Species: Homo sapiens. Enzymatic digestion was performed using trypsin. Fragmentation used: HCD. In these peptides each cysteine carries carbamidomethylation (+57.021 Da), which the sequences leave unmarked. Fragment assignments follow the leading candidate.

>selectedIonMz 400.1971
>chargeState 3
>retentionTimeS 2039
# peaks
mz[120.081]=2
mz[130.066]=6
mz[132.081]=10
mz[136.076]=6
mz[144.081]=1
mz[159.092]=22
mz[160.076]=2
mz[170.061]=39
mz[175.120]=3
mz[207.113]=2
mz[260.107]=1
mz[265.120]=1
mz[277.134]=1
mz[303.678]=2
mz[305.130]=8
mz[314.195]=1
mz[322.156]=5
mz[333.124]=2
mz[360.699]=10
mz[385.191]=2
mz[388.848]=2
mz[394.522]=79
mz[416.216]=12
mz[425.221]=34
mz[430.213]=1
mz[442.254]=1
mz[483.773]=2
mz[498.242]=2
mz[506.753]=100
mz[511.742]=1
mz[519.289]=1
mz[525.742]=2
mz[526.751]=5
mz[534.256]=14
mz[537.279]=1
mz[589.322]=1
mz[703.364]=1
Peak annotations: 175.120 y1 +R | 303.678 y4^2+ +FQR | 360.699 y5^2+ +N | 425.221 y6^2+ +E | 506.753 y7^2+ +Y | 314.195 y2-NH3 | 442.254 y3-NH3 | 589.322 y4-NH3 | 703.364 y5-NH3 | 416.216 y6-H2O^2+ | 498.242 y7-NH3^2+ | 322.156 a2 | 394.522 precursor-NH3^3+ | 120.081 F immonium | 136.076 Y immonium | 159.092 W immonium
Leading candidate: WYENFQRR
Chance of being right: 0.99
Chemical formula: C55H75N17O14
Precursor error: +1.3 ppm
Matched intensity: 73%
Bonds covered: 5 of 7
From protein: Protein Hikeshi (HIKESHI, Q53FT3)
Location: 180-187
Species: Homo sapiens
Measured neutral mass: 1197.569 Da